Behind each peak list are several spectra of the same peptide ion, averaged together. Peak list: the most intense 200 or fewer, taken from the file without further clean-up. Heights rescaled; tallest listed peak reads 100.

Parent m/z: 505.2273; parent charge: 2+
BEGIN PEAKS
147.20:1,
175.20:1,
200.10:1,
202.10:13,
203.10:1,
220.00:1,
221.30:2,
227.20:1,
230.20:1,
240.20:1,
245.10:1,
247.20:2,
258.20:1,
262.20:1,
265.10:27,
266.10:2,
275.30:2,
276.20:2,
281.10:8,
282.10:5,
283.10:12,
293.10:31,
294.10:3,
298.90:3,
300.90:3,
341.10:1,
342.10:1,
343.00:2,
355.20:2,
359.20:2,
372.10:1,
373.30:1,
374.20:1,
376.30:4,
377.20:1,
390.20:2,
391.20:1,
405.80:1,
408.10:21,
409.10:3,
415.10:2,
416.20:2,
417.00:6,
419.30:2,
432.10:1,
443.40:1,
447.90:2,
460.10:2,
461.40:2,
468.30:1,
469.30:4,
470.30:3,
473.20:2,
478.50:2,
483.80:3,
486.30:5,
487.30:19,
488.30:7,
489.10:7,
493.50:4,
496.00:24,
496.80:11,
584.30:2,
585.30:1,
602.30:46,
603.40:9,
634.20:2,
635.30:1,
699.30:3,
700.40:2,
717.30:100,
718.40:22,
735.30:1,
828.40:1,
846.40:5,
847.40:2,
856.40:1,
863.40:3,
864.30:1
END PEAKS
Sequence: YEDPETQK
Confidence in the match: high, 99%
Competing matches: nothing close
Mods: none
Chemical formula: C43H64N10O18
Calculated monoisotopic mass: 1008.4400 Da
Bonds covered: 4 of 7
Protein match: Ribosome-associated molecular chaperone sks2 (sks2, Q10284)
Residues: 80-87
Taxon: Schizosaccharomyces pombe
Order taken from the database: Y1-E2, P4-E5, T6-Q7
Annotation:
265.10	a2
293.10	b2
376.30	y3
377.20	y3+i
408.10	b3
409.10	b3+i
487.30	y4-H2O or b4-H2O
496.00	precursor-H2O^2
602.30	y5
603.40	y5+i
634.20	b5
635.30	b5+i
699.30	y6-H2O
717.30	y6
718.40	y6+i
863.40	b7
864.30	b7+i

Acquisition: The sample analysed here came from Schizosaccharomyces pombe. Fragmentation type: CID. Fragment m/z values are accurate only to about 0.5.